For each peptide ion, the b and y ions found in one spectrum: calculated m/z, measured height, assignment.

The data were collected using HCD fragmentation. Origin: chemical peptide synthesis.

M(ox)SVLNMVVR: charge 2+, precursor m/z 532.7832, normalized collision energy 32
- {175.1190, 50%} <y1>
- {235.0747, 40%} <b2>
- {274.1874, 8%} <y2>
- {334.1431, 38%} <b3>
- {366.2153, 3%} <y6 2+>
- {373.2558, 12%} <y3>
- {447.2272, 6%} <b4>
- {504.2963, 10%} <y4>
- {618.3392, 48%} <y5>
- {731.4233, 100%} <y6>
- {830.4917, 32%} <y7>
- {917.5237, 22%} <y8>

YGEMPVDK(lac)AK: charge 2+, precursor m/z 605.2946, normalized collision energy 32
- {147.1128, 10%} <y1>
- {218.1499, 4%} <y2>
- {221.0921, 45%} <b2>
- {350.1347, 76%} <b3>
- {365.2107, 15%} <y6 2+>
- {418.2660, 9%} <y3>
- {481.1751, 6%} <b4>
- {533.2930, 13%} <y4>
- {632.3614, 7%} <y5>
- {729.4141, 100%} <y6>
- {860.4546, 19%} <y7>
- {989.4972, 4%} <y8>
- {1046.5187, 13%} <y9>

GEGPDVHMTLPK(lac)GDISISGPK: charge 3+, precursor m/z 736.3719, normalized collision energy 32
- {147.1128, 17%} <y1>
- {187.0713, 20%} <b2>
- {244.0928, 8%} <b3>
- {244.1656, 11%} <y2>
- {301.1870, 7%} <y3>
- {388.2191, 14%} <y4>
- {501.3031, 5%} <y5>
- {537.2955, 6%} <y10 2+>
- {555.2409, 3%} <b6>
- {585.8219, 100%} <y11 2+>
- {588.3351, 26%} <y6>
- {642.3639, 10%} <y12 2+>
- {692.2998, 6%} <b7>
- {696.3348, 3%} <b13 2+>
- {701.4192, 10%} <y7>
- {816.4462, 11%} <y8>
- {823.3403, 6%} <b8>
- {826.9374, 2%} <y15 2+>
- {873.4677, 58%} <y9>
- {876.4717, 1%} <y16 2+>
- {924.3880, 9%} <b9>
- {982.4751, 1%} <b19 2+>
- {982.5115, 2%} <y18 2+>
- {1011.0222, 1%} <y19 2+>
- {1037.4720, 29%} <b10>
- {1073.5837, 20%} <y10>
- {1134.5248, 2%} <b11>
- {1170.6365, 24%} <y11>
- {1384.7682, 1%} <y13>
- {1515.8087, 3%} <y14>

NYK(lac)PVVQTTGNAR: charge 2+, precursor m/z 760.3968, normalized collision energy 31
- {175.1190, 2%} <y1>
- {246.1561, 1%} <y2>
- {278.1135, 6%} <b2>
- {360.1990, 1%} <y3>
- {417.2205, 2%} <y4>
- {478.2296, 47%} <b3>
- {518.2681, 4%} <y5>
- {521.7856, 7%} <y10 2+>
- {552.2902, 1%} <b9 2+>
- {575.2824, 1%} <b4>
- {619.3158, 6%} <y6>
- {621.8437, 9%} <y11 2+>
- {637.8224, 1%} <b11 2+>
- {674.3508, 1%} <b5>
- {703.3754, 1%} <y12 2+>
- {747.3744, 10%} <y7>
- {773.4192, 1%} <b6>
- {846.4428, 12%} <y8>
- {901.4778, 1%} <b7>
- {945.5112, 7%} <y9>
- {1002.5255, 1%} <b8>
- {1042.5640, 100%} <y10>
- {1242.6801, 7%} <y11>
- {1274.6376, 1%} <b11>

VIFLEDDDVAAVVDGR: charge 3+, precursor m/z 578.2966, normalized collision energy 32
- {175.1190, 7%} <y1>
- {213.1598, 50%} <b2>
- {223.6215, 1%} <y4 2+>
- {232.1404, 97%} <y2>
- {273.1557, 8%} <y5 2+>
- {308.6743, 5%} <y6 2+>
- {344.1928, 1%} <y7 2+>
- {347.1674, 31%} <y3>
- {360.2282, 29%} <b3>
- {446.2358, 100%} <y4>
- {473.3122, 3%} <b4>
- {545.3042, 71%} <y5>
- {602.3548, 8%} <b5>
- {616.3413, 87%} <y6>
- {687.3308, 4%} <y13 2+>
- {687.3784, 69%} <y7>
- {717.3818, 5%} <b6>
- {786.4468, 16%} <y8>
- {832.4087, 2%} <b7>
- {901.4738, 5%} <y9>
- {947.4357, 22%} <b8>
- {1046.5040, 11%} <b9>
- {1117.5411, 9%} <b10>
- {1131.5277, 6%} <y11>
- {1188.5782, 5%} <b11>
- {1260.5702, 4%} <y12>